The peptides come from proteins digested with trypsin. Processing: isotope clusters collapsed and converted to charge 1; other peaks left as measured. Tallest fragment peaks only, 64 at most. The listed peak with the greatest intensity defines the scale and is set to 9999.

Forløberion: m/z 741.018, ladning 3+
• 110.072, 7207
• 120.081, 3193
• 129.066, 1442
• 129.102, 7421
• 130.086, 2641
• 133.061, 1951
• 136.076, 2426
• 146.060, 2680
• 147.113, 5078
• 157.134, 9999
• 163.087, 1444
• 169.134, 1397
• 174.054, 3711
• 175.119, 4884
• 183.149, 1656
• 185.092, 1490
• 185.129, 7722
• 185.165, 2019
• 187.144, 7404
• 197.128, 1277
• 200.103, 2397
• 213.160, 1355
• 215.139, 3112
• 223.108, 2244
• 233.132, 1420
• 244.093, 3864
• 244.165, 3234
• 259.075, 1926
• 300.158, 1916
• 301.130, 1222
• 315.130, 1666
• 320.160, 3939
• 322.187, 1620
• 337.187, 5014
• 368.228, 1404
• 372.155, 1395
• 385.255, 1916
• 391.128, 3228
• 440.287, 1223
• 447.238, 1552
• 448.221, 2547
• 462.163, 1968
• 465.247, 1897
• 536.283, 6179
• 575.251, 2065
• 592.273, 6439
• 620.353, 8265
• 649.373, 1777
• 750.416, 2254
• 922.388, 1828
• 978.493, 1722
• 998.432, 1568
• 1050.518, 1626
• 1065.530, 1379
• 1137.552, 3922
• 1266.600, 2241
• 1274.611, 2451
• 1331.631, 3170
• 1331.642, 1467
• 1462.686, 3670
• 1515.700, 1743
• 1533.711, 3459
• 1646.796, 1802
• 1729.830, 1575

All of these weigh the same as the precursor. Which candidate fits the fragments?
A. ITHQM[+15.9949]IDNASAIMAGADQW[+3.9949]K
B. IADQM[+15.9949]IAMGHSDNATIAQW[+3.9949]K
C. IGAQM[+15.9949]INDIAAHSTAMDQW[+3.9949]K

Choose B, IADQM[+15.9949]IAMGHSDNATIAQW[+3.9949]K.

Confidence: 90%
Fragment matches:
110.072 → immonium H
129.102 → y1-18
130.086 → y1-17
147.113 → y1
157.134 → a2
185.129 → b2
187.144 → TI-28 internal
197.128 → TI-18 internal
200.103 → AQ internal
215.139 → TI internal
244.093 → DQ internal
300.158 → b3
315.130 → ADQ internal
320.160 → y2-17
337.187 → y2
391.128 → DQM[+15.9949] internal
447.238 → y3-18
448.221 → y3-17
462.163 → ADQM[+15.9949] internal
465.247 → y3
536.283 → y4
575.251 → b5
649.373 → y5
750.416 → y6
1050.518 → y9
1137.552 → y10
1274.611 → y11
1331.631 → y12
1462.686 → y13
1515.700 → y14-18
1533.711 → y14
1646.796 → y15
1729.830 → y16-64